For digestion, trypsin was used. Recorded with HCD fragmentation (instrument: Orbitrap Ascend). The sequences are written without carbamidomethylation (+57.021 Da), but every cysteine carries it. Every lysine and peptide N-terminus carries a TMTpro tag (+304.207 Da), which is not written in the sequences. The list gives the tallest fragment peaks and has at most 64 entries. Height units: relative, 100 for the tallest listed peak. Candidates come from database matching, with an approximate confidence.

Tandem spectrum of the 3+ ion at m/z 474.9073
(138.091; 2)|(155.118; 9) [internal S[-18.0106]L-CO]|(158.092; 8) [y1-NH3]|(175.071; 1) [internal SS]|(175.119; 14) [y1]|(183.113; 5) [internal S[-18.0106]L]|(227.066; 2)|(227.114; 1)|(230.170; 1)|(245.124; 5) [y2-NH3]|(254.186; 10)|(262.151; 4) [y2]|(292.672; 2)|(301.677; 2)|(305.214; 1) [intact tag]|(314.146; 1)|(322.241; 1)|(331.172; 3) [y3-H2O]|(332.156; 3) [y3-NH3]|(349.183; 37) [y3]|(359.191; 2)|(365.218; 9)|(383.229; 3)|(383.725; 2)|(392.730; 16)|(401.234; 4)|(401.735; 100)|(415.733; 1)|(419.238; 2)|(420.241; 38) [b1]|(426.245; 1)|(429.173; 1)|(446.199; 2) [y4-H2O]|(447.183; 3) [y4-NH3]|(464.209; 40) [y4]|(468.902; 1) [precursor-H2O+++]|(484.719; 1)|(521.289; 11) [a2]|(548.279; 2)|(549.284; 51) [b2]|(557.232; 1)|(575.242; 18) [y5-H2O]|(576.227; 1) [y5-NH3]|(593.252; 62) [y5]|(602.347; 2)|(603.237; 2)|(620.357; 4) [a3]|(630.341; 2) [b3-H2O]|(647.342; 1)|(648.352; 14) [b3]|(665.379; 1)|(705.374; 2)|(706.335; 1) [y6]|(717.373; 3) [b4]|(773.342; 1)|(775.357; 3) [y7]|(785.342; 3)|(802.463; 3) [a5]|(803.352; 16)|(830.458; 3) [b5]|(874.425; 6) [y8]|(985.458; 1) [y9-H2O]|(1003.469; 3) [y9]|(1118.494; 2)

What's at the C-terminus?
The residue is arginine (R).

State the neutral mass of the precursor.
The m/z less the proton mass (1.00728), all multiplied by 3, is 1421.700 Da.

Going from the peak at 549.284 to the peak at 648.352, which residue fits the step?
gap=99.068; residue=valine (V); residue mass=99.068

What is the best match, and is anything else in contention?
DEVS[-18.0106]LEDSSR
Conf.: high, 90%

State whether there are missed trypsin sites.
Missed sites: 0.

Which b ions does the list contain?
b1, b2, b3, b4 and b5.

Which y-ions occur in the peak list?
y1, y2, y3, y4, y5, y6, y7, y8 and y9.